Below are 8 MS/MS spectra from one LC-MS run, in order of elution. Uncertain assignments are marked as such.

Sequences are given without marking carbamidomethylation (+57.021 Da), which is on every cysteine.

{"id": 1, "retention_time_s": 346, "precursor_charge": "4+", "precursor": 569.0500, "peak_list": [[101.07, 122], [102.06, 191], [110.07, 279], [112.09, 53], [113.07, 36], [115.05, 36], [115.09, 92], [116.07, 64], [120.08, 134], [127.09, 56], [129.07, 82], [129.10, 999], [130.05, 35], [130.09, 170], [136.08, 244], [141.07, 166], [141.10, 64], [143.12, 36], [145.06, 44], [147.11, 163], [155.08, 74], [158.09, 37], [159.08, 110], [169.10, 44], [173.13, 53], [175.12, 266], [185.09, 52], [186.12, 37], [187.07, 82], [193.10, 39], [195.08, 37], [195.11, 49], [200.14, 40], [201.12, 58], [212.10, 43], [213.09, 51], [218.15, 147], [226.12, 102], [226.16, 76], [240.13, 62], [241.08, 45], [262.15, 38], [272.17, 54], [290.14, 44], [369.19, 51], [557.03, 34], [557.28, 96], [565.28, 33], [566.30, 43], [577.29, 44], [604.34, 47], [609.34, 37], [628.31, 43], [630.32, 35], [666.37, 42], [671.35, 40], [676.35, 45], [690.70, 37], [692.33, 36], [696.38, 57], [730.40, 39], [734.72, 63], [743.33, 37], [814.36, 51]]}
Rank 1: ADQDRLDLEERKKVETEAK
Estimated probability: 90%
Elemental formula: C94H161N29O36
Calculated monoisotopic mass: 2272.1659 Da
Backbone bonds with an ion: 8 of 18
Interpreted peaks: 101.07 imm Q, 102.06 imm E, 112.09 imm R-NH3, 129.10 y1-H2O, 130.09 y1-NH3, 147.11 y1, 159.08 a2, 187.07 b2, 200.14 y2-H2O, 201.12 y2-NH3, 218.15 y2, 566.30 b14 3+, 577.29 y5, 609.34 y10 2+, 676.35 y6, 696.38 y17 3+, 730.40 y12 2+, 734.72 y18 3+, 814.36 b7

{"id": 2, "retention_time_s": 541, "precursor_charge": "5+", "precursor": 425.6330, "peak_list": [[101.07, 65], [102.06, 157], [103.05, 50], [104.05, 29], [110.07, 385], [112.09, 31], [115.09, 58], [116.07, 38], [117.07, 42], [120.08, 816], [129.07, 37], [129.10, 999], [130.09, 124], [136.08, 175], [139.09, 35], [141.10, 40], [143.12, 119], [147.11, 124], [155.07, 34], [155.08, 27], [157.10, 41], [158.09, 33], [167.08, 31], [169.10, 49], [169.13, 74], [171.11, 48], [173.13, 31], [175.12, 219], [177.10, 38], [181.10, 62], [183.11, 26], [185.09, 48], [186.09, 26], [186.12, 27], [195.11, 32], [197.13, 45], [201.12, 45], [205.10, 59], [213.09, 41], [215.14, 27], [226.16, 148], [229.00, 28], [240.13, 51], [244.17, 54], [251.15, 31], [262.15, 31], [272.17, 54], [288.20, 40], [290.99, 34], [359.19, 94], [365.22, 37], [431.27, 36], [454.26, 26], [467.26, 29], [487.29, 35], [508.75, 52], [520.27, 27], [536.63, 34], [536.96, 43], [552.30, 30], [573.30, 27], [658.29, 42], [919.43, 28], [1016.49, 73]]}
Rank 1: FGSPKPPVAVKPSSEEKPDK
Estimated probability: 90%
Elemental formula: C96H154N24O30
Calculated monoisotopic mass: 2123.1263 Da
Backbone bonds with an ion: 7 of 19
Interpreted peaks: 102.06 imm E, 120.08 imm F, 129.10 y1-H2O, 130.09 y1-NH3, 147.11 y1, 177.10 a2, 205.10 b2, 359.19 y3, 487.29 y4, 508.75 y9 2+, 536.63 y15 3+, 536.96 y15 3+ M+1, 919.43 y8, 1016.49 y9

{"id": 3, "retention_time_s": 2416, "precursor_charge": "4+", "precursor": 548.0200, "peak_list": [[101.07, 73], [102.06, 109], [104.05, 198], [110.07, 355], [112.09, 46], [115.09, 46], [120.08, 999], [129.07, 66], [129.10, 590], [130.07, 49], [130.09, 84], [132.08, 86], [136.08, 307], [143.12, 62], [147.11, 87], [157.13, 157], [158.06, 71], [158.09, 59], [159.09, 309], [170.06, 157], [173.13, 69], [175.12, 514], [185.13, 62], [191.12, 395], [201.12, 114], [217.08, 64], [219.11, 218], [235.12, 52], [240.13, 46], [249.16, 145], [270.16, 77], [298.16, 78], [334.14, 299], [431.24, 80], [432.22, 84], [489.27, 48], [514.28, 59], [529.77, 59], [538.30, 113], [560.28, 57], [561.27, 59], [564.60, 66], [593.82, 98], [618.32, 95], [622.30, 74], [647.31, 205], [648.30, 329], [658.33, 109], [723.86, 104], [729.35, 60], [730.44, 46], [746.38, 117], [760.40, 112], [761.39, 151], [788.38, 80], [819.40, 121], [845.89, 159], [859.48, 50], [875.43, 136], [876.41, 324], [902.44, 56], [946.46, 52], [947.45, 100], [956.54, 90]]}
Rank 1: WKALDEMEKQQREQVDR
Estimated probability: 90%
Elemental formula: C92H149N29O31S
Calculated monoisotopic mass: 2188.0695 Da
Backbone bonds with an ion: 9 of 16
Interpreted peaks: 101.07 imm Q, 102.06 imm E, 104.05 imm M, 112.09 imm R-NH3, 158.09 b2 2+, 159.09 imm W, 175.12 y1, 298.16 b2-NH3, 529.77 y8 2+, 593.82 y9 2+, 658.33 y10 2+, 723.86 y11 2+, 788.38 y12 2+, 845.89 y13 2+, 902.44 y14 2+

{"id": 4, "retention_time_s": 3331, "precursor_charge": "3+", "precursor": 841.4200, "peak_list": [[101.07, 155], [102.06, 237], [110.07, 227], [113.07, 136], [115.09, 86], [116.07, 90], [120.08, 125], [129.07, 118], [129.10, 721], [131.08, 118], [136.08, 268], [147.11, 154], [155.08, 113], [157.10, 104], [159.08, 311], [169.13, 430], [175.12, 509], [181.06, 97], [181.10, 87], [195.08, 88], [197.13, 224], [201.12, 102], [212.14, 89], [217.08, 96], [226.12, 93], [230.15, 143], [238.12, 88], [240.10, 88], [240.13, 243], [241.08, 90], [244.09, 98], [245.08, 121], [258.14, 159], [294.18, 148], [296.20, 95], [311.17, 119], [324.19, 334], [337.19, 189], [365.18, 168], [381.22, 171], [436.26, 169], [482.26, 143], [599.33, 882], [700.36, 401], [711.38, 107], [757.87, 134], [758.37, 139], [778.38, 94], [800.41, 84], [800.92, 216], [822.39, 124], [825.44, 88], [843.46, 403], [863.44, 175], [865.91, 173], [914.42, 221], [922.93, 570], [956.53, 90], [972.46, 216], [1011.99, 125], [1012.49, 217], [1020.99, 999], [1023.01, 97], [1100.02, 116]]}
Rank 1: (pyro)-QIVGTPVNSEDSDTRQTSHLQAR
Estimated probability: 90%
Elemental formula: C103H168N34O40
Calculated monoisotopic mass: 2521.2157 Da
Backbone bonds with an ion: 11 of 22
Interpreted peaks: 101.07 imm Q, 102.06 imm E, 110.07 imm H, 129.10 int(VG-CO), 131.08 int(GT-CO), 157.10 int(VG), 159.08 int(GT), 175.12 y1, 197.13 a2, 217.08 int(SE), 240.13 int(VGT-H2O), 245.08 int(ED), 258.14 int(VGT), 296.20 a3, 311.17 int(PVN), 324.19 b3, 381.22 b4, 482.26 b5, 599.33 y10 2+, 700.36 y12 2+, 757.87 y13 2+, 758.37 y13 2+ M+1, 822.39 y14 2+, 865.91 y15 2+, 914.42 y16-NH3 2+, 922.93 y16 2+, 972.46 y17 2+, 1011.99 y18-H2O 2+, 1012.49 y18-H2O 2+ M+1, 1020.99 y18 2+, 1100.02 y20 2+

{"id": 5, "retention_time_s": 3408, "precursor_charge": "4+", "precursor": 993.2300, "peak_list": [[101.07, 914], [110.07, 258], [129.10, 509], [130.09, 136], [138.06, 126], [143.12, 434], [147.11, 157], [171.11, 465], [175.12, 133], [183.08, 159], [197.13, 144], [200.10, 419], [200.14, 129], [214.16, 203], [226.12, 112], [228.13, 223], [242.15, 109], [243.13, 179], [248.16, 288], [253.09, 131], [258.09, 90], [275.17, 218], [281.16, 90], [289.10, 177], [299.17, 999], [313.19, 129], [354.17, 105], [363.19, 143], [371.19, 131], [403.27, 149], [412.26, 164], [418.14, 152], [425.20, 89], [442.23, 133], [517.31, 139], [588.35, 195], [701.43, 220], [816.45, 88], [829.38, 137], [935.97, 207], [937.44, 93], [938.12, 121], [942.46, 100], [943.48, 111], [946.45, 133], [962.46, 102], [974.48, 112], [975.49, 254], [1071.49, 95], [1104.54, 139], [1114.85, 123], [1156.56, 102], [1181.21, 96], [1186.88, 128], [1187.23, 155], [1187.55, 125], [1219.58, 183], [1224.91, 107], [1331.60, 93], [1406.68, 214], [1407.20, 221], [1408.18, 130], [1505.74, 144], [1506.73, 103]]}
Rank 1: VAQLEAQCQEPCKDTVQIHDITGKDCQDIANKGAK via the M+1 peak
Estimated probability: 90%
Elemental formula: C163H270N50O59S3
Calculated monoisotopic mass: 3967.8826 Da
Backbone bonds with an ion: 16 of 34
Interpreted peaks: 101.07 imm Q, 110.07 imm H, 129.10 y1-H2O, 130.09 y1-NH3, 143.12 a2, 147.11 y1, 171.11 b2, 200.14 y2-H2O, 275.17 y3, 281.16 b3-H2O, 299.17 b3, 313.19 int(AQL), 371.19 int(QLE), 403.27 y4, 412.26 b4, 418.14 int(CQE), 442.23 int(AQLE), 517.31 y5, 588.35 y6, 701.43 y7, 816.45 y8, 829.38 b14 2+, 935.97 y17 2+, 938.12 y25 3+, 1104.54 y10, 1219.58 y11, 1406.68 y25 2+, 1505.74 y14

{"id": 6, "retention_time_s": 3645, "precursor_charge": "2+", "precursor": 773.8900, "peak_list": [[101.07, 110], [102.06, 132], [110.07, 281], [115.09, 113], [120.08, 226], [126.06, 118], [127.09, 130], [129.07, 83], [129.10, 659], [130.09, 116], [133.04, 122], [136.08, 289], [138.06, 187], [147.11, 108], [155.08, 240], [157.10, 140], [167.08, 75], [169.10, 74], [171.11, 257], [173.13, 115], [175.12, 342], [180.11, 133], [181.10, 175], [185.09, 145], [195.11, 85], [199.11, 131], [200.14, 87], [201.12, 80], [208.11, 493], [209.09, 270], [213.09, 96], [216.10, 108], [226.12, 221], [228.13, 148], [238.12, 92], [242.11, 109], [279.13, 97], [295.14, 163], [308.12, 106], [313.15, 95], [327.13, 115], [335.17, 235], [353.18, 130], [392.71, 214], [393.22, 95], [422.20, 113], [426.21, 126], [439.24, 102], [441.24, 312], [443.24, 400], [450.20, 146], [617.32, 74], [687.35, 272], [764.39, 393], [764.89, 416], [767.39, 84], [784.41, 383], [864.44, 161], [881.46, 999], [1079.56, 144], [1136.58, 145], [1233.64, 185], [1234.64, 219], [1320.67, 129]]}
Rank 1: QPSPGPTPPPFPGNR via the M+1 peak
Estimated probability: 90%
Elemental formula: C70H104N20O20
Calculated monoisotopic mass: 1544.7736 Da
Backbone bonds with an ion: 9 of 14
Interpreted peaks: 101.07 a1, 120.08 imm F, 127.09 int(PG-CO), 155.08 int(PG), 157.10 int(PS-CO), 167.08 int(PS-H2O), 171.11 int(PT-CO), 175.12 y1, 181.10 int(PT-H2O), 185.09 int(PS), 195.11 int(PP), 199.11 int(PT), 208.11 b2-H2O, 209.09 b2-NH3, 226.12 b2, 242.11 int(SPG), 295.14 b3-H2O, 313.15 b3, 353.18 int(PGPT), 392.71 y7 2+, 393.22 int(PTPP), 426.21 y4-NH3, 439.24 int(PPPF), 441.24 y8 2+, 443.24 y4, 450.20 b5-NH3, 617.32 y12 2+, 687.35 y6, 764.39 parent-H2O 2+, 764.89 parent-H2O 2+ M+1, 767.39 y7-NH3, 784.41 y7, 864.44 y8-NH3, 881.46 y8, 1079.56 y10, 1136.58 y11, 1233.64 y12, 1234.64 y12 M+1, 1320.67 y13

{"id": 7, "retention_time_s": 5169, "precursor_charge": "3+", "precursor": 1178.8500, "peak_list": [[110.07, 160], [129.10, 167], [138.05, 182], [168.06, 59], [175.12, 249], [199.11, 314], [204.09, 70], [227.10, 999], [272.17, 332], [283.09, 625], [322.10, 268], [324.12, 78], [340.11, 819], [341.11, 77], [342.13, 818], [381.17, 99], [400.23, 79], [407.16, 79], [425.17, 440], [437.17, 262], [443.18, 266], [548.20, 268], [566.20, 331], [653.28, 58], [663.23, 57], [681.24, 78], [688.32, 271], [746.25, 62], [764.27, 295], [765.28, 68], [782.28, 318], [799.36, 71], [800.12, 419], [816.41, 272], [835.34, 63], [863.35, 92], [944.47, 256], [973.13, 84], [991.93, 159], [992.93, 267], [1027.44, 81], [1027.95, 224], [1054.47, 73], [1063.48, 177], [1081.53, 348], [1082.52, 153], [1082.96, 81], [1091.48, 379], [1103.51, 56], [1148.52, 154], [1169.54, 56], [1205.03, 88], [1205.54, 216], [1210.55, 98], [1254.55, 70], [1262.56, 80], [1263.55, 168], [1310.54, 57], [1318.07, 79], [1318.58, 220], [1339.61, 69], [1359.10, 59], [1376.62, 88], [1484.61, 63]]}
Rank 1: EGPGPEDTVQ(deam)DNLGAAGAEEEQEEHQKCQQPR
Estimated probability: 75%
Could also be: EGPGPEDTVQDN(deam)LGAAGAEEEQEEHQKCQQPR (confidence 5%); EGPGPEDTVQDNLGAAGAEEEQEEHQKCQQPR via the M+1 peak (confidence 5%)
Interpreted peaks for the first candidate: 110.07 imm H, 175.12 y1, 272.17 y2, 324.12 int(PED-H2O), 342.13 int(PED), 381.17 int(PGPE), 400.23 y3, 443.18 int(PEDT), 688.32 y5, 816.41 y6, 944.47 y7, 991.93 y16 2+, 1027.44 y17 2+, 1054.47 y18-NH3 2+, 1081.53 y8, 1082.96 y19-NH3 2+, 1091.48 y19 2+, 1205.03 y21 2+, 1205.54 y21 2+ M+1, 1262.56 y22 2+, 1318.07 y23-H2O 2+, 1318.58 y23-NH3 2+, 1339.61 y10, 1376.62 y24 2+

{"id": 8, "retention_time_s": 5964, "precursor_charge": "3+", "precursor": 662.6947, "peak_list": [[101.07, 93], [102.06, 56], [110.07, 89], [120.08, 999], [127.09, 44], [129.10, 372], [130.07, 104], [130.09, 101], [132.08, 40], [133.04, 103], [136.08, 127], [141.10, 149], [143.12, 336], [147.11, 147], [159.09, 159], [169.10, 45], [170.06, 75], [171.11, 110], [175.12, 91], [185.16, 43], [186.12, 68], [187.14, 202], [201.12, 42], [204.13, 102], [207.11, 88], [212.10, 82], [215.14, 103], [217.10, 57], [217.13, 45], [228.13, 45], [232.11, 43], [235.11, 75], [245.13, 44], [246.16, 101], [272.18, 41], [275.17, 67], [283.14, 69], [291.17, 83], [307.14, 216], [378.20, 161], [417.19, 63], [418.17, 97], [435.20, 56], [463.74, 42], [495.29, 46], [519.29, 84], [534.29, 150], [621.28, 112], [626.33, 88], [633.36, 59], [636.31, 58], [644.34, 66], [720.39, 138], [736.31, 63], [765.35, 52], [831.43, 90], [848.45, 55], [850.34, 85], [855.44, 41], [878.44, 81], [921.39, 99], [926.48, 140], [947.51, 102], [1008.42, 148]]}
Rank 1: EGVKVMPNAIVQSVGVSSGK
Estimated probability: 99%
Elemental formula: C85H148N24O28S
Calculated monoisotopic mass: 1985.0616 Da
Backbone bonds with an ion: 12 of 19
Interpreted peaks: 101.07 imm Q, 102.06 a1, 129.10 y1-H2O, 130.09 y1-NH3, 147.11 y1, 186.12 y2-H2O, 204.13 y2, 283.14 int(PNA), 291.17 y3, 378.20 y4, 463.74 b9 2+, 495.29 b5-H2O, 534.29 y6, 626.33 b6-H2O, 633.36 y7, 644.34 b6, 720.39 y8, 831.43 y9-NH3, 848.45 y9, 855.44 b8, 926.48 b9, 947.51 y10

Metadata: Source species: Homo sapiens. Sample details: material: peripheral blood mononuclear cells; treatment: inflammatory stimulation plus dexamethasone; extract: nuclear proteins; method: Q Exactive LC-MS/MS. Proteins were digested with trypsin. Fragmentation = HCD.